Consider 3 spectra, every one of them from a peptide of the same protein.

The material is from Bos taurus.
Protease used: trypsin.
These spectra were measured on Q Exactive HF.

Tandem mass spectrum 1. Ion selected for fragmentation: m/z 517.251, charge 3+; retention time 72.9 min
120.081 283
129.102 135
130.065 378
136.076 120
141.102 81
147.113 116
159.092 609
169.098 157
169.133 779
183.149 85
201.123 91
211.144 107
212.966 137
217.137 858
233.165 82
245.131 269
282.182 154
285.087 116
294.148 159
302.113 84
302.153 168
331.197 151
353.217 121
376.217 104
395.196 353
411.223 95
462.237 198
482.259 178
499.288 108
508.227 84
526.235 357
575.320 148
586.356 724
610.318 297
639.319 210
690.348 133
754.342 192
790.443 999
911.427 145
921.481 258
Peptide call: APLAEQWDLMTM(+15.99)K, probability 99%
Peak labels: immonium W = 159.092; y4 = 526.235; y3 = 395.196; b6 = 610.318; y5 = 639.319; y4-CH4SO = 462.237; y6 = 754.342; b5 = 482.259; y2 = 294.148; b2 = 169.098; b3 = 282.182; y3-CH4SO = 331.197; y5-CH4SO = 575.320; b8 = 911.427; y1-H2O = 129.102; y6-CH4SO = 690.348; b4 = 353.217; y1 = 147.113; int PLAE = 411.223; y4-H2O = 508.227; a2 = 141.102

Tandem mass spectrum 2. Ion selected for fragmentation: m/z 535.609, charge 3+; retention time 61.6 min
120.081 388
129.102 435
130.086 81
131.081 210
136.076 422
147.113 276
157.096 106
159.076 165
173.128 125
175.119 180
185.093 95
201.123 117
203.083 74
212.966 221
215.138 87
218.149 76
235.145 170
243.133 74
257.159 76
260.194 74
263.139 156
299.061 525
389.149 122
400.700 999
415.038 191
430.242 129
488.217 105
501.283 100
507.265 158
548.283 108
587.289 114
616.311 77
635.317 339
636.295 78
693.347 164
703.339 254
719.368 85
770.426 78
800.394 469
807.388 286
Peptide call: C(+71.04)DVVVVGGGISGMAAAK, probability 99%
Peak labels: b8 = 800.394; y1-H2O = 129.102; y7 = 635.317; y1 = 147.113; b3 = 389.149; y2-NH3 = 201.123; b5 = 587.289; y6 = 548.283; b4 = 488.217; y1-NH3 = 130.086; y2 = 218.149

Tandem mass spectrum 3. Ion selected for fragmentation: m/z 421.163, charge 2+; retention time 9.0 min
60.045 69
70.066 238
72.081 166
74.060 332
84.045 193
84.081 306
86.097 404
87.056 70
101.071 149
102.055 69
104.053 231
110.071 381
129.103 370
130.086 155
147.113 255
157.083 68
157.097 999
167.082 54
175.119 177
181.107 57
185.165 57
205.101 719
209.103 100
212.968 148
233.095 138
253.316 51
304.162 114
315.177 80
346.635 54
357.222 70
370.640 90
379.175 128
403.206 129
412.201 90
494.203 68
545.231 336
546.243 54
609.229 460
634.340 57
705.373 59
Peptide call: TMDDM(+15.99)GR, probability 99%
Peak labels: a2 = 205.101; y5 = 609.229; y5-CH4SO = 545.231; a1 = 74.060; immonium M = 104.053; y1 = 175.119; b2 = 233.095; y3 = 379.175; y6++ = 370.640; y3-CH4SO = 315.177; y4 = 494.203

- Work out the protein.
  Amine oxidase [flavin-containing] B (MAOB, P56560).

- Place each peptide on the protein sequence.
  CDVVVVGGGISGMAAAK (5-21), TMDDMGR (121-127), APLAEQWDLMTMK (137-149).

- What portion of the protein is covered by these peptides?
  37 of 520 residues (7%).